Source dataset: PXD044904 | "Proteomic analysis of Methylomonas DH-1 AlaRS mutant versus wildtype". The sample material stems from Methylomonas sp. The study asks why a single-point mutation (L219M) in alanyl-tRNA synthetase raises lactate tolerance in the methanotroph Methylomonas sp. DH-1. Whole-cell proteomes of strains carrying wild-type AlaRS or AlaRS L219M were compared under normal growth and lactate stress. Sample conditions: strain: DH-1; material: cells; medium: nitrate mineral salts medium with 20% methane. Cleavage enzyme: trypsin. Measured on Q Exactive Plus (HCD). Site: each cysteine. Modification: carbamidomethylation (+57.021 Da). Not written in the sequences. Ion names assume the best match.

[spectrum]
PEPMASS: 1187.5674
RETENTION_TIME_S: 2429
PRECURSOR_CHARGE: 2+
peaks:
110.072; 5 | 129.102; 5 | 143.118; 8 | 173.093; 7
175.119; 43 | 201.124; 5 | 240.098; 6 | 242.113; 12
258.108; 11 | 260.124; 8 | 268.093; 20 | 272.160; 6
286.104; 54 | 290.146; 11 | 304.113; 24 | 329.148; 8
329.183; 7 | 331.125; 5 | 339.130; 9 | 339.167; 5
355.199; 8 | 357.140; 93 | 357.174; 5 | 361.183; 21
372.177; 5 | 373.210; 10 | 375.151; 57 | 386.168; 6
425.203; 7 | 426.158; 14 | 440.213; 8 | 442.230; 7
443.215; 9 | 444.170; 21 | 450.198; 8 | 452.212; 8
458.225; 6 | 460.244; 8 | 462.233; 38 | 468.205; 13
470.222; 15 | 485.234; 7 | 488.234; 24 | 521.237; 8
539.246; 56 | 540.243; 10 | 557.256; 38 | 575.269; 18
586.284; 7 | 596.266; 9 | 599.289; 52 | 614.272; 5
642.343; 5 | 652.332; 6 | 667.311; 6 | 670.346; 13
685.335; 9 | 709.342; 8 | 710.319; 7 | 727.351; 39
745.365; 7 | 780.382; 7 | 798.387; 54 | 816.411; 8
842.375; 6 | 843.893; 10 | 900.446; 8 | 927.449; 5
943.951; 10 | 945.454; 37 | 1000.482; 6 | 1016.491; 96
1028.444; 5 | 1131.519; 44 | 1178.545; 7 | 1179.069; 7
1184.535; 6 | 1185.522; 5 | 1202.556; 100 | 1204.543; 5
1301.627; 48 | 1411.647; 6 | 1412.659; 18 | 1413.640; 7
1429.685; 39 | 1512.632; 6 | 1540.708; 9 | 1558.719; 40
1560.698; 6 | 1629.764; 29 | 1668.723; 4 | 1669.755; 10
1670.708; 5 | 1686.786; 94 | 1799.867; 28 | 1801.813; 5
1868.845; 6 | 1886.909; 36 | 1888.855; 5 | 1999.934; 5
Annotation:
- 175.119: y1 +R
- 290.146: y2 +D
- 361.183: y3 +A
- 462.233: y4 +T
- 599.289: y5 +H
- 727.351: y6 +Q
- 798.387: y7 +A
- 1016.491: y9 +AF
- 1131.519: y10 +D
- 1202.556: y11 +A
- 1301.627: y12 +V
- 1558.719: y14 +EQ
- 1629.764: y15 +A
- 1686.786: y16 +G
- 843.893: y16²⁺
- 1799.867: y17 +L
- 900.446: y17²⁺
- 1886.909: y18 +S
- 943.951: y18²⁺
- 304.113: b3 +DST
- 375.151: b4 +A
- 488.234: b5 +L
- 575.269: b6 +S
- 745.365: b8 +LG
- 816.411: b9 +A
- 945.454: b10 +E
- 1429.685: b15
- 709.342: y6-H2O
- 710.319: y6-NH3
- 780.382: y7-H2O
- 1184.535: y11-H2O
- 1185.522: y11-NH3
- 1540.708: y14-H2O
- 1669.755: y16-NH3
- 286.104: b3-H2O
- 357.140: b4-H2O
- 470.222: b5-H2O
- 557.256: b6-H2O
- 670.346: b7-H2O
- 927.449: b10-H2O
- 1412.659: b15-NH3
- 460.244: a5
- 1179.069: precursor-NH3²⁺
- 173.093: internal TA
- 201.124: internal LS
- 240.098: internal EQ-H2O
- 242.113: internal STA-H2O
- 258.108: internal EQ
- 260.124: internal STA
- 272.160: internal ALS
- 329.148: internal AEQ
- 329.183: internal SLGA
- 373.210: internal STAL
- 386.168: internal GAEQ
- 110.072: H immonium
Proposed sequence: DSTALSLGAEQVADAFAQHTADR (high)
PTMs: none
Theoretical neutral mass: 2373.1197 Da
Precursor mass error: +0.2 ppm
Share of listed intensity explained: 79%
Bonds covered: 20 of 22
Source protein: NADH-quinone oxidoreductase subunit F (A1507_10655, A0A177NKZ2)
Protein positions: 9-31